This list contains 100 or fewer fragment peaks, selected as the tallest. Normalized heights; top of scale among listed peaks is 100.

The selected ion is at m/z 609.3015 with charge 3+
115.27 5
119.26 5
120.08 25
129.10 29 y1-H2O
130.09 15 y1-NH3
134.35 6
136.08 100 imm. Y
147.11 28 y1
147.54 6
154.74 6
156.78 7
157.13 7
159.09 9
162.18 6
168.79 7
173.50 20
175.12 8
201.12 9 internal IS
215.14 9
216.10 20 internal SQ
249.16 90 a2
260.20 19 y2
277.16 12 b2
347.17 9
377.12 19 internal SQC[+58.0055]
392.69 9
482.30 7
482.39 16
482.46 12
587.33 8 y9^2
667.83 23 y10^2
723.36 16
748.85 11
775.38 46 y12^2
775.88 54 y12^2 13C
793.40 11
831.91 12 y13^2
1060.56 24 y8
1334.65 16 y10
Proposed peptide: YISQC[+58.0055]IDEIK[+58.0055]QELK, probability 70%
Precursor neutral mass: 1824.883 Da

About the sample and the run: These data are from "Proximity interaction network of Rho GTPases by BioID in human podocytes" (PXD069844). Sample origin: Homo sapiens. BioID proximity labelling in immortalized human podocytes with BirA-tagged RhoA, Rac1 and Cdc42 baits. Baits cover wild-type, nucleotide-free and constitutively active forms to map interactors of each nucleotide state. Conditions of this sample: material: immortalized podocytes, streptavidin pulldown; treatment: BioID bait Cdc42; genotype: wild type. Digestion enzyme: trypsin. What were the spectra measured on? Orbitrap Fusion.